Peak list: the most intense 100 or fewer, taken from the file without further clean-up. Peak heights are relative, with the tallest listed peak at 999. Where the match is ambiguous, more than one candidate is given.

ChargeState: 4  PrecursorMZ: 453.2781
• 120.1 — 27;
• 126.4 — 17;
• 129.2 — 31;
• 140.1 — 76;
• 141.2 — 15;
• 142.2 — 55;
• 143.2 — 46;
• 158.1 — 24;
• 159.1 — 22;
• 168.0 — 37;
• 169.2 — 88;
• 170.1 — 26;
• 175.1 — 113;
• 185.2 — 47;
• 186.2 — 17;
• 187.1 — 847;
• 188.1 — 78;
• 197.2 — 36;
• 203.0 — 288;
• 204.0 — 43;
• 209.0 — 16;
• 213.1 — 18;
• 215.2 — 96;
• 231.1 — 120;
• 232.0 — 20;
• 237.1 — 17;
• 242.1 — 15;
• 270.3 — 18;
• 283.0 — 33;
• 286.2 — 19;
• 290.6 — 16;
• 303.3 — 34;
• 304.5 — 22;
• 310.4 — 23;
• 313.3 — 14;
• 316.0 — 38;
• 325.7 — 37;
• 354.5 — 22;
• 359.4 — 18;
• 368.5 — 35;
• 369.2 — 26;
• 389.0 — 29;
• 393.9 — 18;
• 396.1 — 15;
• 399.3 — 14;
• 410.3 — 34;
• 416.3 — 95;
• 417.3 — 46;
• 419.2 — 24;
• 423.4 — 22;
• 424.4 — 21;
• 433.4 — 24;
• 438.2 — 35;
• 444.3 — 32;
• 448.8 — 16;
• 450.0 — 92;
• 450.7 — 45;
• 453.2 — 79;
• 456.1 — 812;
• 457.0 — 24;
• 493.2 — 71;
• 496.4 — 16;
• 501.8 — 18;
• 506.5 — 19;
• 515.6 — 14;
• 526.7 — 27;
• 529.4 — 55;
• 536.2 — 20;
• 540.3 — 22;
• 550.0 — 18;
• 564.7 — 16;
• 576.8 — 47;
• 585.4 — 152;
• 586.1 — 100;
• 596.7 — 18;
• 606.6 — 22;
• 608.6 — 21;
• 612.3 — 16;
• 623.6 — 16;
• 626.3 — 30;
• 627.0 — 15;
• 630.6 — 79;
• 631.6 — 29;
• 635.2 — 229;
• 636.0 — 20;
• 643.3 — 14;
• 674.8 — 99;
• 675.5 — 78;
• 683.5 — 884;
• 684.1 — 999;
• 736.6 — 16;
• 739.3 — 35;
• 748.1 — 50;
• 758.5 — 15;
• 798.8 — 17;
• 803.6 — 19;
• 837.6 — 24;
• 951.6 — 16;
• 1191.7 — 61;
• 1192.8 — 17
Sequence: TITEPVARALQTILKR
Est. probability: 0.99
Mods: none
Monoisotopic mass: 1809.0836 Da
Precursor mass error: -0.2 ppm
Explained intensity: 50%
Protein's organism: Methylorubrum extorquens
Residues the ladder does not order: T1-I2, A7-Q11
Peaks accounted for: 158.1 y1-NH3; 175.1 y1; 187.1 a2; 197.2 b2-H2O; 215.2 b2; 303.3 y2; 416.3 y3; 450.0 y12-H2O+++; 456.1 y12+++; 529.4 y4; 585.4 y10++; 630.6 y5; 631.6 y5 13C; 635.2 y11++; 674.8 y12-H2O++ or y12-NH3++; 683.5 y12++; 748.1 y13++

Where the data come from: The sample material stems from Methylorubrum extorquens PA1. Conditions of this sample: strain: PA1; material: bacterial cells. Enzyme used for proteolysis: trypsin. Instrument and fragmentation method: Orbitrap Fusion, HCD. Fragment tolerance: 0.5 m/z.